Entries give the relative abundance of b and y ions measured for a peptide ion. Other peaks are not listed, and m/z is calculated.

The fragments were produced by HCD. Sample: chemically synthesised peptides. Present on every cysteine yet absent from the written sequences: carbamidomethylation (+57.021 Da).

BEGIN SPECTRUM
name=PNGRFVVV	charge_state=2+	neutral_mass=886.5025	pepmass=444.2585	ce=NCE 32
mass|RelativeIntensity|ion
118.086|23|y1
212.103|10|b2
213.116|5|b4^2+
217.155|17|y2
286.651|20|b5^2+
336.185|46|b6^2+
385.719|10|b7^2+
425.226|9|b4
572.294|26|b5
619.393|1|y5
671.362|92|b6
676.414|35|y6
770.431|28|b7
790.457|100|y7
END SPECTRUM

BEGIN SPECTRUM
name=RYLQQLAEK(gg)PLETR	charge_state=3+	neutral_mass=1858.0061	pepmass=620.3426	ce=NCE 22
mass|RelativeIntensity|ion
175.119|2|y1
276.167|13|y2
281.161|3|b4^2+
308.177|13|y5^2+
345.190|12|b5^2+
401.732|14|b6^2+
405.209|4|y3
429.246|15|y6^2+
433.256|4|b3
437.251|11|b7^2+
493.767|15|y7^2+
501.772|3|b8^2+
518.293|2|y4
529.285|14|y8^2+
561.314|8|b4
585.828|5|y9^2+
615.346|100|y5
622.841|52|b9^2+
649.857|2|y10^2+
689.373|25|b5
727.909|3|b11^2+
792.431|13|b12^2+
802.457|19|b6
857.484|11|y6
873.494|19|b7
986.527|15|y7
1002.537|15|b8
1057.564|14|y8
1170.648|2|y9
1244.675|5|b9
END SPECTRUM

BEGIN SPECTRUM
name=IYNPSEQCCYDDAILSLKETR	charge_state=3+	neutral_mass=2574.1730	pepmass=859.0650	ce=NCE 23
mass|RelativeIntensity|ion
175.119|1|y1
276.167|4|y2
277.155|21|b2
391.198|22|b3
405.209|2|y3
533.304|2|y4
646.388|2|y5
704.325|2|b6
712.375|3|y12^2+
733.420|5|y6
792.390|5|y13^2+
832.384|3|b7
846.504|5|y7
872.406|15|y14^2+
936.435|13|y15^2+
992.414|2|b8
1000.956|7|y16^2+
1030.625|2|y9
1044.472|11|y17^2+
1092.999|100|y18^2+
1145.652|2|y10
1150.020|29|y19^2+
1150.514|34|b19^2+
1231.552|5|y20^2+
1616.599|2|b13
END SPECTRUM

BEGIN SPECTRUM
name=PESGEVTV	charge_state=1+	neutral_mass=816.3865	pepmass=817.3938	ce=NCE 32
mass|RelativeIntensity|ion
219.134|8|y2
227.103|47|b2
314.135|34|b3
371.156|17|b4
500.199|100|b5
591.298|3|y6
599.267|40|b6
700.315|11|b7
END SPECTRUM

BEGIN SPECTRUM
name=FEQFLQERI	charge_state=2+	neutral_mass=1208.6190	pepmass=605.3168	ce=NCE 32
mass|RelativeIntensity|ion
273.156|1|y4^2+
277.118|42|b2
288.203|15|y2
329.698|3|y5^2+
405.177|29|b3
417.246|25|y3
467.261|2|y7^2+
545.304|70|y4
552.245|6|b4
658.388|73|y5
665.329|1|b5
805.457|100|y6
933.515|93|y7
1062.558|18|y8
END SPECTRUM

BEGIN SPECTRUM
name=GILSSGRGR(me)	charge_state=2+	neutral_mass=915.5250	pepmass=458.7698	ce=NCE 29
mass|RelativeIntensity|ion
171.113|2|b2
189.135|5|y1
284.197|1|b3
373.717|3|y7^2+
458.261|100|b5
459.279|47|y4
546.311|2|y5
633.343|2|y6
746.427|2|y7
END SPECTRUM

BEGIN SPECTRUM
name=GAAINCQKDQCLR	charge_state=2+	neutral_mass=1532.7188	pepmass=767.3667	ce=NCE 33
mass|RelativeIntensity|ion
129.066|16|b2
175.119|21|y1
200.103|84|b3
288.203|9|y2
313.187|12|b4
427.230|2|b5
448.234|14|y3
554.255|21|y8^2+
576.292|58|y4
587.261|4|b6
611.277|46|y9^2+
667.819|28|y10^2+
691.319|46|y5
703.337|33|y11^2+
738.856|4|y12^2+
819.414|37|y6
947.473|32|y7
958.441|7|b9
1107.503|49|y8
1221.546|100|y9
1334.630|12|y10
END SPECTRUM

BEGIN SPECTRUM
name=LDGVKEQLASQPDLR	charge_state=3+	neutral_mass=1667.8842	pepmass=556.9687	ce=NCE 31
mass|RelativeIntensity|ion
175.119|8|y1
229.118|21|b2
250.645|18|y4^2+
286.140|8|b3
288.203|100|y2
385.208|7|b4
385.706|7|b7^2+
403.230|7|y3
442.248|5|b8^2+
477.766|2|b9^2+
500.283|94|y4
513.303|2|b5
521.282|2|b10^2+
628.341|15|y5
633.838|1|b12^2+
642.346|4|b6
642.849|11|y11^2+
692.383|1|y12^2+
715.373|72|y6
720.894|14|y13^2+
770.404|39|b7
778.407|18|y14^2+
786.410|34|y7
883.488|16|b8
899.495|7|y8
954.525|5|b9
1027.553|5|y9
1041.557|2|b10
1156.596|6|y10
END SPECTRUM

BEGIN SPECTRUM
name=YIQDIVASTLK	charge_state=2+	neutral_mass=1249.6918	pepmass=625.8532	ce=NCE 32
mass|RelativeIntensity|ion
147.113|8|y1
260.197|8|y2
277.155|30|b2
361.245|10|y3
405.213|8|b3
448.277|27|y4
487.779|4|y9^2+
519.314|51|y5
520.240|12|b4
544.322|2|y10^2+
618.382|55|y6
633.324|2|b5
731.466|29|y7
803.430|1|b7
846.493|65|y8
974.552|100|y9
1087.636|7|y10
END SPECTRUM